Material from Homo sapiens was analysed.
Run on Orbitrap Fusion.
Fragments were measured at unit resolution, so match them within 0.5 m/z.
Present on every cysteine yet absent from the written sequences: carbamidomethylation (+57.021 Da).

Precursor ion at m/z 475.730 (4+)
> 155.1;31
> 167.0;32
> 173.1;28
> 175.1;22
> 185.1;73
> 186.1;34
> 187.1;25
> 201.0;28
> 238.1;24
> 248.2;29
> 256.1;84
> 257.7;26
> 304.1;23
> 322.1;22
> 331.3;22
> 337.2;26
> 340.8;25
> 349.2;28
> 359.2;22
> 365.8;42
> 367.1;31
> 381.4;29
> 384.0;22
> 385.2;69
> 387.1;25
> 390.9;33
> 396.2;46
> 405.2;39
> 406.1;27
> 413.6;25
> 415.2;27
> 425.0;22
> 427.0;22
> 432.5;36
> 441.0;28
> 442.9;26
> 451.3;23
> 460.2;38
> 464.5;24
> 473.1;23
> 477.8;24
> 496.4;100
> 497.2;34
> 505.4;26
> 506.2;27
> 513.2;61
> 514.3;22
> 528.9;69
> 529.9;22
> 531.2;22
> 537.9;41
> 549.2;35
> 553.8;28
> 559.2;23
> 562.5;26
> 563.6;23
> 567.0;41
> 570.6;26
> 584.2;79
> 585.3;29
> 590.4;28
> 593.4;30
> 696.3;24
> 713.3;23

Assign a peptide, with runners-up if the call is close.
{"HR(+10)DM(ox)NEK(+8)ELEAQEAR(+10)": "99%"}

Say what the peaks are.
{"y2+": 256.1, "y5+": 584.2, "y1+": 185.1, "y3+": 385.2, "y4+": 513.2, "b8++": 537.9, "b6++": 405.2, "y1-H2O+": 167.0, "y5+ M+1": 585.3, "b5++": 340.8, "y7++": 413.6, "y6-NH3+": 696.3, "y2-H2O+": 238.1, "b2+": 304.1, "b7++": 473.1, "y6+": 713.3, "y4+ M+1": 514.3}

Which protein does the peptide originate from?
RNA polymerase II-associated factor 1 homolog (PAF1, Q8N7H5), residues 353 to 367.

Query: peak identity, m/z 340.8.
m/z 340.8 = b5++; the first 5 residues (HRDMN), charge 2+.